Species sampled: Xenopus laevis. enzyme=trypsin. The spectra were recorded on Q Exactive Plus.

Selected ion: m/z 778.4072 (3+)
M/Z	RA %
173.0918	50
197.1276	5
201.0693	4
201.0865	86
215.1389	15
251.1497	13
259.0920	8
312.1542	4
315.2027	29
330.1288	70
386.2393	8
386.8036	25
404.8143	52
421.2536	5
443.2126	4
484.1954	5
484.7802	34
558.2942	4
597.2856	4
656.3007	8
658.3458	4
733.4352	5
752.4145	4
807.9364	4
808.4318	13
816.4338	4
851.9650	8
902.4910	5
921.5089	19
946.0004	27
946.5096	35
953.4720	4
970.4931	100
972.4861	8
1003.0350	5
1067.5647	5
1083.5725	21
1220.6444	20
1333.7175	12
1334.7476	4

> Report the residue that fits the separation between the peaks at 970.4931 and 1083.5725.
It works out to 113.0794, which fits leucine or isoleucine (L/I) (residue mass 113.0841).

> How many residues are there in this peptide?
It has 24 residues.

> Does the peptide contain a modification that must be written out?
Negative.

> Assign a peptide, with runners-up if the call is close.
AEEISTAQAVIHLPGSASANAPAK
Chance of being right: 99%
Not ruled out: none in contention

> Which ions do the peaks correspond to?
[(315.20, "y3"), (386.24, "y4"), (658.35, "y7"), (970.49, "y11"), (1083.57, "y12"), (1220.64, "y13"), (1333.72, "y14"), (752.41, "y16^2"), (851.97, "y18^2"), (902.49, "y19^2"), (946.00, "y20^2"), (201.09, "b2"), (330.13, "b3"), (443.21, "b4"), (953.47, "y11-NH3"), (807.94, "y17-NH3^2"), (173.09, "a2"), (251.15, "internal IH"), (259.09, "internal EE"), (421.25, "internal AVIH"), (946.51, "y20^2 13C")]

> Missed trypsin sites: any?
None present.

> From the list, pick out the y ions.
y3, y4, y7, y11, y12, y13, y14, y16, y18, y19 and y20.

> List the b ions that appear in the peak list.
b2, b3 and b4.